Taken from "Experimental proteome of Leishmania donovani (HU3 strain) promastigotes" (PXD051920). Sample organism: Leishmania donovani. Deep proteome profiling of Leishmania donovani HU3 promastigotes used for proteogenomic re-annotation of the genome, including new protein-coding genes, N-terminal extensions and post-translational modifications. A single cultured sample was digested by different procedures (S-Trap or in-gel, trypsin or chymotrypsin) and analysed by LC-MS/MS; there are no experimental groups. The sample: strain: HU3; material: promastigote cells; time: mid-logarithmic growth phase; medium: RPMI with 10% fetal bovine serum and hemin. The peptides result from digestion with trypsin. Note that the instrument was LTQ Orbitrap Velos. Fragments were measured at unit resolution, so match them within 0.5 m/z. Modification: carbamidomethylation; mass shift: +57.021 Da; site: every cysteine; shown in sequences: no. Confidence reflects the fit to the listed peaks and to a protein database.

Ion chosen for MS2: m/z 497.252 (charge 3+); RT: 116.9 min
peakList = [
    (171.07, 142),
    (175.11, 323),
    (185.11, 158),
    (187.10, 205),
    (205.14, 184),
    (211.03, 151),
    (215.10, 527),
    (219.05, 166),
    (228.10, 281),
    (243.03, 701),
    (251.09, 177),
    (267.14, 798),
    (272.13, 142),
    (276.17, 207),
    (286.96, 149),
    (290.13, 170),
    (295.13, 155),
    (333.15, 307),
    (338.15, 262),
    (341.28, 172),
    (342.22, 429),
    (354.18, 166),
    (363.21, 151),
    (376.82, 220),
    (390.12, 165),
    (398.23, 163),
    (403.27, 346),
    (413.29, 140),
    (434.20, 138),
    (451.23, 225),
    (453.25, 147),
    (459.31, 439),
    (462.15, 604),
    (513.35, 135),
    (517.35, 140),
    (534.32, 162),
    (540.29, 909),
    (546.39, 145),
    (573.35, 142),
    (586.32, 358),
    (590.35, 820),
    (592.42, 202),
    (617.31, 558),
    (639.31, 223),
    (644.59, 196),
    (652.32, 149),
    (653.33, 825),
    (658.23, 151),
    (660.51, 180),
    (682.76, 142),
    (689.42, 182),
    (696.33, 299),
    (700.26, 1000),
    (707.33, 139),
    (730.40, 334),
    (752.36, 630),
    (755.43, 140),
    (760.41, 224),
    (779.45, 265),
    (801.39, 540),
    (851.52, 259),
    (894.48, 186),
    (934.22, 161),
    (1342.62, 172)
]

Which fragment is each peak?
175.11: y1
187.10: a2
215.10: b2
272.13: b3
276.17: y2
333.15: y3
403.27: b4
451.23: b9^2
462.15: y4
590.35: y5
617.31: b6
658.23: b13^2
689.42: y6
696.33: y13^2
730.40: b7
760.41: y7
801.39: b8

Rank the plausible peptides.
VDGMDVLAVQEGTR 99%

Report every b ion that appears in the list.
b2, b3, b4, b6, b7, b8, b9 and b13.